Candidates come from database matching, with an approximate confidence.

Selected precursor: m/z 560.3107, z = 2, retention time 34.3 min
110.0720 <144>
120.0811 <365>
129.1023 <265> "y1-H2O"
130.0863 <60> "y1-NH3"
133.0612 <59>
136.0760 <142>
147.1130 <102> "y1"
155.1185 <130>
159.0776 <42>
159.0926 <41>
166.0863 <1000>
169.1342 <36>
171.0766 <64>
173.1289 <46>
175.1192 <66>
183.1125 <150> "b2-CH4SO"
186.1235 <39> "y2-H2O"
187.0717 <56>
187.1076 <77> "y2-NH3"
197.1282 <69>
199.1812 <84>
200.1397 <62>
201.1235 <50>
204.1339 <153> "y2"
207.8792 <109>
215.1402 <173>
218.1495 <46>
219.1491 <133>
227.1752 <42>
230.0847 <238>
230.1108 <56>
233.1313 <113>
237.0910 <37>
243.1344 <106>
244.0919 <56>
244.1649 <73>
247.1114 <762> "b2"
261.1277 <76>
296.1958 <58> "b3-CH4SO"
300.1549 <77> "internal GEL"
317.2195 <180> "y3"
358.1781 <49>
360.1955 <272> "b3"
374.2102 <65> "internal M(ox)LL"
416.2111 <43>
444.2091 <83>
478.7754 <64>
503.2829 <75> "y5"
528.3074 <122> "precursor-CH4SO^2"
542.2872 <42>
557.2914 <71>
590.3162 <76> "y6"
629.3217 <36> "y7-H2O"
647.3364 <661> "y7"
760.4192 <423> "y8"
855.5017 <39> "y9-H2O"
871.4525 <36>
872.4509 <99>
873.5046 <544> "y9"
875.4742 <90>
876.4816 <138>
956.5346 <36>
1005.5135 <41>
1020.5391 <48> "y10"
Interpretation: VM(ox)LLGSGELGK
Chance of being right: 99%
Molecular formula: C48H86N12O16S; Mass error: +5.6 ppm; Bond coverage: 9 of 10; Neutral mass: 1118.607 Da; Stretches of unproven order: G7-E8

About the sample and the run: Cleaved with trypsin. Recorded with HCD fragmentation (instrument: Q Exactive).